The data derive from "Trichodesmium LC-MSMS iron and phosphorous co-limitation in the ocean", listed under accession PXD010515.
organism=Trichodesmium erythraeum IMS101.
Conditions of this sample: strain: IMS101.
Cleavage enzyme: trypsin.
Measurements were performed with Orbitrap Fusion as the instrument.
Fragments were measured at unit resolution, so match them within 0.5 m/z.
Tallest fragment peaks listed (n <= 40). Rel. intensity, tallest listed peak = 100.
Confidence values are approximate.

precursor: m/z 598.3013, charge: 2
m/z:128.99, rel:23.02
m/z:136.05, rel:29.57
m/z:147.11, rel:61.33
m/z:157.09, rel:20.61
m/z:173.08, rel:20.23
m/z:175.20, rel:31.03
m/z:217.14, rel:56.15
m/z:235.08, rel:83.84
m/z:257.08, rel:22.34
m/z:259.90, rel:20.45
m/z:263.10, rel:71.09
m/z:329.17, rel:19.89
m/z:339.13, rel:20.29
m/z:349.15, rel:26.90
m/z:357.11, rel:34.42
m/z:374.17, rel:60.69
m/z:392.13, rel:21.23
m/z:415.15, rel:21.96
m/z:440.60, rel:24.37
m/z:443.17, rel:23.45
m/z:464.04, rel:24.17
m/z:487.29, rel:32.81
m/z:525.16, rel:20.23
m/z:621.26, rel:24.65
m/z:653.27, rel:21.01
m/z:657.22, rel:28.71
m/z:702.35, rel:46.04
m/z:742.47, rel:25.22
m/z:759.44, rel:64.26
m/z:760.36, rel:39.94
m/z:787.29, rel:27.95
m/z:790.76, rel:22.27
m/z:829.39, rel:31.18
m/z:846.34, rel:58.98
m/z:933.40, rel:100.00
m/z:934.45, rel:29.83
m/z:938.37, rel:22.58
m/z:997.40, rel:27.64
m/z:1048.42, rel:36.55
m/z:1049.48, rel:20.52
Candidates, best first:
#1 FDSSGSQINLK | high, 99%
Modified residues: none
Chemical formula: C51H82N14O19
Calculated mass: 1194.5881 Da
Intensity explained: 57%
Bonds covered: 8 of 10
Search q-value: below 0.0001
Source protein: Tetratricopeptide TPR_2 (Tery_3235, Q10ZH4)
Protein positions: 580-590
Order not fixed by the main ion series: S6-Q7, N9-L10
Fragment ions: [(147.11, "y1"), (374.17, "y3"), (487.29, "y4"), (702.35, "y6"), (759.44, "y7"), (846.34, "y8"), (933.40, "y9"), (1048.42, "y10"), (263.10, "b2"), (1049.48, "b10"), (128.99, "y1-H2O"), (357.11, "y3-NH3"), (829.39, "y8-NH3"), (235.08, "a2"), (760.36, "y7 iso1"), (934.45, "y9 iso1")]